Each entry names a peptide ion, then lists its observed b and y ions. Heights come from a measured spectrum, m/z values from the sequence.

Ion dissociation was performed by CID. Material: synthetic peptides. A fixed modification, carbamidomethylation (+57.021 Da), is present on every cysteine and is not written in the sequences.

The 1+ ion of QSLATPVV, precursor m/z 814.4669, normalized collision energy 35
314.21	60	y3
329.18	5	b3
400.22	6	b4
415.26	31	y4
486.29	7	y5
501.27	100	b5
598.32	4	b6
599.38	8	y6
686.41	1	y7
697.39	55	b7

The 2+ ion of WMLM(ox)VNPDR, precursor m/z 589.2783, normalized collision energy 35
175.12	3	y1
251.12	1	y4²⁺
290.15	25	y2
318.13	24	b2
374.18	1	y6²⁺
387.20	33	y3
430.72	31	y7²⁺
431.21	31	b3
496.24	3	y8²⁺
501.24	38	y4
578.25	12	b4
600.31	28	y5
677.31	19	b5
747.35	35	y6
791.36	17	b6
860.43	100	y7
888.41	1	b7
991.47	7	y8
1003.44	6	b8

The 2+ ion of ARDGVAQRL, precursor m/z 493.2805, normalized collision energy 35
228.15	25	b2
244.15	1	y4²⁺
250.13	2	b5²⁺
288.20	6	y2
322.20	5	y6²⁺
343.17	76	b3
349.68	3	b7²⁺
400.19	5	b4
416.26	12	y3
427.73	93	b8²⁺
457.76	6	y8²⁺
487.30	33	y4
499.26	17	b5
570.30	31	b6
586.37	6	y5
643.39	100	y6
698.36	35	b7
758.42	67	y7
854.46	1	b8

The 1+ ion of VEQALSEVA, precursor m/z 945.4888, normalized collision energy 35
357.18	1	b3
405.20	1	y4
428.21	1	b4
518.28	1	y5
541.30	11	b5
589.32	1	y6
628.33	6	b6
717.38	3	y7
757.37	36	b7
846.42	1	y8
856.44	100	b8

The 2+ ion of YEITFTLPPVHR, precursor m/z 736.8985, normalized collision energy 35
293.11	6	b2
312.18	2	y2
406.20	4	b3
410.25	1	y7²⁺
411.25	1	y3
483.78	1	y8²⁺
507.24	3	b4
508.30	4	y4
534.30	4	y9²⁺
590.85	7	y10²⁺
605.35	100	y5
649.84	1	b11²⁺
654.31	3	b5
655.37	2	y11²⁺
718.44	19	y6
755.36	4	b6
819.48	23	y7
868.45	9	b7
965.50	1	b8
966.55	11	y8
1062.55	1	b9
1067.60	9	y9
1161.62	1	b10
1180.68	1	y10
1298.68	3	b11
1309.73	1	y11

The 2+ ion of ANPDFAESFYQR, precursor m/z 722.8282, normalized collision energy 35
283.14	1	b3
303.18	1	y2
398.17	1	b4
415.20	1	y6²⁺
466.24	4	y3
524.25	1	y8²⁺
545.24	3	b5
581.76	1	y9²⁺
613.31	4	y4
616.27	3	b6
630.29	100	y10²⁺
687.31	1	y11²⁺
700.34	8	y5
745.32	3	b7
829.38	7	y6
832.35	2	b8
900.42	8	y7
979.42	2	b9
1047.49	4	y8
1142.48	1	b10
1162.52	1	y9
1259.57	5	y10
1270.54	1	b11

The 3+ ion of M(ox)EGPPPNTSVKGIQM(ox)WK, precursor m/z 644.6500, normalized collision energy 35
277.09	11	b2
304.65	1	y4²⁺
333.19	1	y2
334.11	9	b3
361.19	1	y5²⁺
431.16	1	b4
453.75	2	y7²⁺
480.23	1	y3
503.28	1	y8²⁺
528.21	1	b5
546.80	1	y9²⁺
577.78	1	b11²⁺
597.32	2	y10²⁺
606.29	2	b12²⁺
608.29	11	y4
625.27	2	b6
654.34	1	y11²⁺
702.87	6	y12²⁺
721.37	1	y5
726.86	1	b14²⁺
739.31	1	b7
751.40	17	y13²⁺
778.39	4	y6
799.92	94	y14²⁺
800.38	94	b15²⁺
828.43	100	y15²⁺
840.36	1	b8
892.95	7	y16²⁺
893.42	7	b16²⁺
906.49	1	y7
927.39	1	b9
1005.55	1	y8
1026.46	1	b10
1092.59	1	y9
1154.55	1	b11
1193.63	1	y10
1307.68	1	y11
1324.66	1	b13
1404.73	1	y12
1452.72	1	b14
1501.78	1	y13

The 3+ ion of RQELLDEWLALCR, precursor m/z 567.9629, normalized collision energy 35
168.08	1	y2²⁺
175.12	2	y1
207.61	1	b3²⁺
224.62	1	y3²⁺
260.14	2	y4²⁺
264.15	1	b4²⁺
285.17	1	b2
316.68	7	y5²⁺
320.69	1	b5²⁺
335.15	23	y2
378.21	1	b6²⁺
409.72	10	y6²⁺
414.21	1	b3
442.73	6	b7²⁺
448.23	55	y3
474.24	2	y7²⁺
519.27	100	y4
527.29	8	b4
531.76	6	y8²⁺
535.77	37	b8²⁺
588.30	1	y9²⁺
592.31	67	b9²⁺
632.35	29	y5
640.38	5	b5
684.37	37	b11²⁺
709.36	1	y11²⁺
755.40	5	b6
764.38	18	b12²⁺
773.39	1	y12²⁺
818.43	5	y6
884.45	12	b7
947.48	1	y7
1062.50	1	y8
1070.53	13	b8
1175.59	1	y9
1183.61	1	b9
1254.65	1	b10
1367.73	1	b11

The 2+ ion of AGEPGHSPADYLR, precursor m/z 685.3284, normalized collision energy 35
258.11	1	b3
275.12	1	b6²⁺
288.20	1	y2
355.16	1	b4
367.17	1	b8²⁺
411.21	1	y7²⁺
412.18	1	b5
451.27	20	y3
460.20	1	b10²⁺
479.74	11	y8²⁺
508.25	2	y9²⁺
541.73	1	b11²⁺
549.24	11	b6
556.78	100	y10²⁺
566.29	1	y4
598.27	1	b12²⁺
621.30	3	y11²⁺
636.27	11	b7
637.33	3	y5
649.81	2	y12²⁺
733.33	1	b8
734.38	27	y6
804.36	1	b9
821.42	26	y7
919.39	13	b10
958.47	5	y8
1015.50	3	y9
1082.45	1	b11
1112.55	4	y10
1195.54	2	b12

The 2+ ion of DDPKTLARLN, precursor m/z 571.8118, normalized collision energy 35
231.06	1	b2
246.14	1	y2
279.13	1	b5²⁺
328.11	1	b3
335.67	1	b6²⁺
344.21	1	y6²⁺
371.19	1	b7²⁺
402.25	1	y3
408.26	1	y7²⁺
456.21	1	b4
456.78	100	y8²⁺
473.28	3	y4
505.79	2	b9²⁺
514.30	3	y9²⁺
557.26	1	b5
586.37	5	y5
670.34	4	b6
687.41	18	y6
741.38	1	b7
815.51	1	y7
897.48	1	b8
912.56	1	y8
1010.56	1	b9
1027.59	1	y9

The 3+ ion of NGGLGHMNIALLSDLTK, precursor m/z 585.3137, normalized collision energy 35
172.07	1	b2
229.09	7	b3
248.16	3	y2
338.70	2	y6²⁺
342.18	6	b4
361.24	2	y3
391.17	6	b8²⁺
395.24	12	y7²⁺
399.20	1	b5
430.76	14	y8²⁺
447.72	34	b9²⁺
476.27	19	y4
483.23	85	b10²⁺
487.30	1	y9²⁺
536.26	1	b6
539.78	96	b11²⁺
544.32	1	y10²⁺
563.30	81	y5
596.32	19	b12²⁺
609.84	1	y11²⁺
639.83	24	b13²⁺
667.30	1	b7
676.39	100	y6
678.37	2	y12²⁺
697.35	7	b14²⁺
706.88	45	y13²⁺
753.89	4	b15²⁺
763.42	14	y14²⁺
781.34	10	b8
789.47	96	y7
791.93	12	y15²⁺
804.41	21	b16²⁺
820.45	8	y16²⁺
860.51	34	y8
894.43	11	b9
965.46	23	b10
973.59	1	y9
1078.55	7	b11
1087.64	1	y10
1191.63	1	b12
1218.68	1	y11
1278.66	1	b13

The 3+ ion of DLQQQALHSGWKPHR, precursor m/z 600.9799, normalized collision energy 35
175.12	4	y1
205.12	1	y3²⁺
229.12	10	b2
269.17	1	y4²⁺
312.18	1	y2
357.18	7	b3
362.21	2	y5²⁺
390.72	3	y6²⁺
409.23	31	y3
434.23	10	y7²⁺
485.24	8	b4
502.76	18	y8²⁺
511.26	2	b9²⁺
537.33	8	y4
539.77	4	b10²⁺
559.30	29	y9²⁺
594.82	24	y10²⁺
613.29	3	b5
632.81	2	b11²⁺
658.85	47	y11²⁺
684.33	6	b6
722.88	100	y12²⁺
723.40	100	y5
745.38	1	b13²⁺
780.43	11	y6
786.91	74	y13²⁺
797.42	3	b7
813.91	13	b14²⁺
843.45	1	y14²⁺
867.46	5	y7
934.47	4	b8
1004.52	2	y8
1021.51	1	b9
1078.53	2	b10
1117.60	1	y9
1188.64	1	y10
1264.61	5	b11
1392.70	1	b12

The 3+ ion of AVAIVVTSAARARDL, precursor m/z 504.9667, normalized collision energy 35
171.11	4	b2
202.12	1	y3²⁺
242.15	6	b3
247.13	1	y2
315.69	1	y5²⁺
351.21	1	y6²⁺
355.23	7	b4
386.72	5	y7²⁺
403.23	1	y3
430.24	10	y8²⁺
454.30	5	b5
474.27	1	y4
480.76	8	y9²⁺
520.32	1	b11²⁺
530.30	12	y10²⁺
553.37	2	b6
579.83	33	y11²⁺
630.37	2	y5
633.89	1	b13²⁺
636.38	21	y12²⁺
654.42	2	b7
671.89	100	y13²⁺
691.40	5	b14²⁺
701.41	1	y6
721.43	1	y14²⁺
741.45	2	b8
772.44	1	y7
812.49	1	b9
859.47	1	y8
883.52	1	b10